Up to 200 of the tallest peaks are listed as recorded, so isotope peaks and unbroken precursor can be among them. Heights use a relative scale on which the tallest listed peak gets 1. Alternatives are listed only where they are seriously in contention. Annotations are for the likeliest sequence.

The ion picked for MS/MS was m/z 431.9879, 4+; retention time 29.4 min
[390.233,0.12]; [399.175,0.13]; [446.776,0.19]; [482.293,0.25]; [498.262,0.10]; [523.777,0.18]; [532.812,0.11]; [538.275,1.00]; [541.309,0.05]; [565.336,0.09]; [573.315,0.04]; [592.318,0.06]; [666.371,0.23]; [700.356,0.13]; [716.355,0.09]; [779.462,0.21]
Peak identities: 538.275 = y4, 666.371 = y5 +K, 779.462 = y6 +L, 390.233 = y6++, 446.776 = y7++ +L, 482.293 = y8++ +A, 532.812 = y9++ +T, 399.175 = b3 +NFH
First choice: NFHVYTALLKPHER
ID confidence: 99%
Other possibilities: -
Elemental formula: C80H121N23O20 | Precursor mass error: +3.9 ppm | Bonds covered: 7 of 13 | Residues the ladder does not order: N1-H3, V4-Y5, P11-R14

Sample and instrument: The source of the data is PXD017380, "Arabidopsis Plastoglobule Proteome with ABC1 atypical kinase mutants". The sample originates from Arabidopsis thaliana. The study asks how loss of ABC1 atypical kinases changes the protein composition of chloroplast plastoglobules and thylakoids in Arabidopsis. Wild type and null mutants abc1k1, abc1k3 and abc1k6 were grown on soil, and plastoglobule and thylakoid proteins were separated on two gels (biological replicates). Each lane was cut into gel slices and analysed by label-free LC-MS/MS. The sample: strain: Col-0; time: 2.5 weeks growth; medium: soil, 16 hour photoperiod. Proteins were cut into peptides with trypsin. The mass spectrometer was Q Exactive.